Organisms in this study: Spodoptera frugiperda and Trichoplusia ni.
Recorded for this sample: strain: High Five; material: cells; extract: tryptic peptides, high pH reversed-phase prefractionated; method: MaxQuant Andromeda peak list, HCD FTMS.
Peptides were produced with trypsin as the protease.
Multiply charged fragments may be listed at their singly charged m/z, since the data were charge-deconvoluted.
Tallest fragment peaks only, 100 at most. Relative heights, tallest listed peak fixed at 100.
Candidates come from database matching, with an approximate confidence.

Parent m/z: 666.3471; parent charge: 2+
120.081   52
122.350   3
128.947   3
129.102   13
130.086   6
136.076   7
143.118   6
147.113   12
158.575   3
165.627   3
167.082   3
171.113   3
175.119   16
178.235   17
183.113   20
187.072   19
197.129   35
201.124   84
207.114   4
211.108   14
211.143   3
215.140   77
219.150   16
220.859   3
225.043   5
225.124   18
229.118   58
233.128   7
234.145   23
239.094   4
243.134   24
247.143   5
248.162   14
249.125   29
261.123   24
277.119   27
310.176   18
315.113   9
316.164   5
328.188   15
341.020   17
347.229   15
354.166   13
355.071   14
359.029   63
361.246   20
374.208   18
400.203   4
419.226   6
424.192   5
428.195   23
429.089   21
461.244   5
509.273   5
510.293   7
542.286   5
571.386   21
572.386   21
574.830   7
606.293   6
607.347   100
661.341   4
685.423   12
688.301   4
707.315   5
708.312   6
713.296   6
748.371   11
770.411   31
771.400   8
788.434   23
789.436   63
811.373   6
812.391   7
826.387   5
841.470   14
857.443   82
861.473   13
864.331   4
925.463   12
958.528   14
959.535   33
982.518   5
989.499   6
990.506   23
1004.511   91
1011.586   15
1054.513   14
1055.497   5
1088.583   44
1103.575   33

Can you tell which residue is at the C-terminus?
K (lysine).

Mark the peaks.
147.113 y1 +K | 234.145 y2 +S | 347.229 y3 +I | 510.293 y4 +Y | 607.347 y5 +P | 770.411 y6 +Y | 857.443 y7 +S | 1004.511 y8 +F | 1103.575 y9 +V | 229.118 b2 +EV | 328.188 b3 +V | 129.102 y1-18 | 130.086 y1-17 | 211.108 b2-18 | 310.176 b3-18 | 201.124 a2 | 374.208 internal-PYI | 120.081 F immonium | 136.076 Y immonium

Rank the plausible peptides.
EVVFSYPYISK
ID confidence: 0.99
Alternative assignments: nothing close

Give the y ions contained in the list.
y1, y2, y3, y4, y5, y6, y7, y8 and y9.